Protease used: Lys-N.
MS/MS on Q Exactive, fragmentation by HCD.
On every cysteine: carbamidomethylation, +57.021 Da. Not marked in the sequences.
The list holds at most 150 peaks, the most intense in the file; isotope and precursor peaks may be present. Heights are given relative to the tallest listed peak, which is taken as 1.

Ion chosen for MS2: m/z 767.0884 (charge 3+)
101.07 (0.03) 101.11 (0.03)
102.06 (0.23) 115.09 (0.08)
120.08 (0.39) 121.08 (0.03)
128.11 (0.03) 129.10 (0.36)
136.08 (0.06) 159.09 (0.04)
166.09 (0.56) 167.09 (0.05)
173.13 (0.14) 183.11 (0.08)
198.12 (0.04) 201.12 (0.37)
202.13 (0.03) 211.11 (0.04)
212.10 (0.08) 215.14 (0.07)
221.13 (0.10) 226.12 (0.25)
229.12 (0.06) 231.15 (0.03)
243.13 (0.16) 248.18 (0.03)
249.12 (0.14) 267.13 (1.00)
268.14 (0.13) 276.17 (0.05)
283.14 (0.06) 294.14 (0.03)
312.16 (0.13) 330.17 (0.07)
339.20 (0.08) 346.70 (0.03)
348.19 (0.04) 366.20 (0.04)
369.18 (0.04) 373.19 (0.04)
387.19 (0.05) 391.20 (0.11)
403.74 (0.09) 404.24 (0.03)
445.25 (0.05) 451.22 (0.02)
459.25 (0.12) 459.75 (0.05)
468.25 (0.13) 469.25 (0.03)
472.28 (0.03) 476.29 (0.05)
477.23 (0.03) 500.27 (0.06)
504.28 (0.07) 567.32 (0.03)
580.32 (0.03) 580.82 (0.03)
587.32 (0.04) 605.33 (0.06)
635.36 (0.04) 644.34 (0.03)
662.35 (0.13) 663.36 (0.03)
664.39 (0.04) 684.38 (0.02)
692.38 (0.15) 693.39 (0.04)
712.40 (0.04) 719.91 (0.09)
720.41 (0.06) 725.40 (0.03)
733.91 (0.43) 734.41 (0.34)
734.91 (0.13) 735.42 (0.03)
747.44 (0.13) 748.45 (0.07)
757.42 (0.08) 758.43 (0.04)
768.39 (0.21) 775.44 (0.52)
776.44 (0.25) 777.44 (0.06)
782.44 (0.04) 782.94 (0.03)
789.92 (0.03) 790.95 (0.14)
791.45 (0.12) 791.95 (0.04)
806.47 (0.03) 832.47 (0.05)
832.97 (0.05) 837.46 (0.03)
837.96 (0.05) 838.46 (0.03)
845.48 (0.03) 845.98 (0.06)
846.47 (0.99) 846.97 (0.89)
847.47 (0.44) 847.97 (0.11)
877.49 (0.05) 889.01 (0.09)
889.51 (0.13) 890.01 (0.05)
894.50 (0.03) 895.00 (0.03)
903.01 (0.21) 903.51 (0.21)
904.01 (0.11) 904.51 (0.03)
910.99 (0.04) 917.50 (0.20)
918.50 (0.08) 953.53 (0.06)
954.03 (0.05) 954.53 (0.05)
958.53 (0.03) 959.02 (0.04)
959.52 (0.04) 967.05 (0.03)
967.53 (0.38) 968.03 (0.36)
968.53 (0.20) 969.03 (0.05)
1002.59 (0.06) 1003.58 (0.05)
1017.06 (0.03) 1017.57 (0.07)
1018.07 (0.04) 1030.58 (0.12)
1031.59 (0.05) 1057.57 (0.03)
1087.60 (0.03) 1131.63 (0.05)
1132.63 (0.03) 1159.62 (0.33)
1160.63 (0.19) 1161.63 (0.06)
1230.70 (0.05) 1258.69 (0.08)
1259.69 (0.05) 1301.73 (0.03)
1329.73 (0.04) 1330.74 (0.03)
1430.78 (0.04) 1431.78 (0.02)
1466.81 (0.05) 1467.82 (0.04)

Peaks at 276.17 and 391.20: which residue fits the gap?
The gap amounts to 115.03; the matching residue is aspartate (D) at residue mass 115.03.

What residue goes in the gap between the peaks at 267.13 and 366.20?
Gap of 99.07 observed, consistent with residue mass 99.07 for valine (V).

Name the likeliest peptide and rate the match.
KFDLTGIPNAPRGVPQIEVTF, confident

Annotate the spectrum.
166.09 y1 | 267.13 y2 | 366.20 y3 | 276.17 b2 | 391.20 b3 | 504.28 b4 | 605.33 b5 | 662.35 b6 | 775.44 b7 | 1057.57 b10 | 684.38 b13^2 | 1466.81 b14 | 733.91 b14^2 | 782.44 b15^2 | 846.47 b16^2 | 903.01 b17^2 | 967.53 b18^2 | 1017.06 b19^2 | 249.12 y2-H2O | 348.19 y3-H2O | 477.23 y4-H2O | 373.19 b3-H2O | 587.32 b5-H2O | 644.34 b6-H2O | 757.42 b7-H2O | 725.40 b14-NH3^2 | 837.46 b16-H2O^2 | 837.96 b16-NH3^2 | 894.50 b17-NH3^2 | 958.53 b18-H2O^2 | 959.02 b18-NH3^2 | 101.11 a1 | 248.18 a2 | 476.29 a4 | 747.44 a7 | 173.13 internal VT-CO | 183.11 internal VT-H2O | 198.12 internal PQ-CO | 201.12 internal VT | 212.10 internal PN | 215.14 internal LT | 226.12 internal PQ | 229.12 internal DL | 243.13 internal IE | 283.14 internal PNA | 312.16 internal DLT-H2O | 330.17 internal DLT | 339.20 internal PQI | 387.19 internal DLTG | 468.25 internal PQIE | 567.32 internal PQIEV | 635.36 internal PRGVPQ | 101.07 immonium Q | 102.06 immonium E | 120.08 immonium F | 121.08 immonium F 13C | 167.09 y1 13C | 202.13 internal VT 13C | 268.14 y2 13C | 469.25 internal PQIE 13C | 663.36 b6 13C | 734.41 b14^2 13C | 734.91 b14^2 13C2 | 735.42 b14^2 13C3 | 748.45 a7 13C | 758.43 b7-H2O 13C | 776.44 b7 13C | 777.44 b7 13C2 | 782.94 b15^2 13C | 838.46 b16-NH3^2 13C | 846.97 b16^2 13C | 847.47 b16^2 13C2 | 847.97 b16^2 13C3 | 895.00 b17-NH3^2 13C | 903.51 b17^2 13C | 904.01 b17^2 13C2 | 904.51 b17^2 13C3 | 959.52 b18-NH3^2 13C | 968.03 b18^2 13C | 968.53 b18^2 13C2 | 969.03 b18^2 13C3 | 1017.57 b19^2 13C | 1018.07 b19^2 13C2 | 1467.82 b14 13C

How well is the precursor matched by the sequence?
The calculated value is m/z 767.0863, and the resulting error is +2.7 ppm.

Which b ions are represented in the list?
b2, b3, b4, b5, b6, b7, b10, b13, b14, b15, b16, b17, b18 and b19.

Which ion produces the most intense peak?
Ion: y2. m/z: 267.13. Corresponds to the last 2 residues (TF), charge 1+.

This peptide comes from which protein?
BiP (A0A1I8H5I1), residues 500 to 520 (not unique: other genes encoding it, 3).